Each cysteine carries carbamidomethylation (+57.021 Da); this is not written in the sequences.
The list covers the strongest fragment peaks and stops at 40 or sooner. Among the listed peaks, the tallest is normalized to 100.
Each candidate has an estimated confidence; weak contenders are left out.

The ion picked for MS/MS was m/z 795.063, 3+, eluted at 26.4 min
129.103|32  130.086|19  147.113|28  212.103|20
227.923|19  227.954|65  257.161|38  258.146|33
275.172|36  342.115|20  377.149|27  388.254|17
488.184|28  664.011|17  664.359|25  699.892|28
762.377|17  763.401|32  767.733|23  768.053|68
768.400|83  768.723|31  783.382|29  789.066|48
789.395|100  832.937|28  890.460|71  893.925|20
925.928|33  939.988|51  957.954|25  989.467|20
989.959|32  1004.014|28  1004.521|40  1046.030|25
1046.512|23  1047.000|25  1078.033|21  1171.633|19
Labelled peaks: y(1)-H2O (129.103); y(1)-NH3 (130.086); y(1) (147.113); b(2)-H2O (212.103); y(2)-H2O (257.161); y(2)-NH3 (258.146); y(2) (275.172); b(3) (377.149); y(3) (388.254); b(4)-NH3 (488.184); y(11)^2 (664.359); y(12)^2 (699.892); prec-H2O^3 (789.066); prec-NH3^3 (789.395); y(14)^2 (832.937); y(15)^2 (890.460); b(16)-NH3^2 (925.928); y(16)^2 (939.988); b(17)-H2O^2 (989.467); b(17)-NH3^2 (989.959); y(17)^2 (1004.014); y(17)^2 iso1 (1004.521); b(18)-NH3^2 (1046.512); y(10) (1171.633)
What it could be:
* QTM[Oxidation]QVDEHARPQTSLEQLQK (prob. 0.99)
Formula: C98H163N31O36S
Calculated monoisotopic mass: 2382.1598 Da
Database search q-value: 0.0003
Observed mass: 2382.167 Da
Order not fixed by the main ion series: Q1-M3, E7-H8, P11-Q17

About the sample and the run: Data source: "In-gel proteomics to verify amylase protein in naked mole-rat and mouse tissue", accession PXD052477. Species listed for the study: Mus musculus and Heterocephalus glaber. Sample conditions: extract: in-gel tryptic digest. Proteins were cut into peptides with trypsin. Spectra were recorded on Orbitrap Exploris 480 using HCD fragmentation.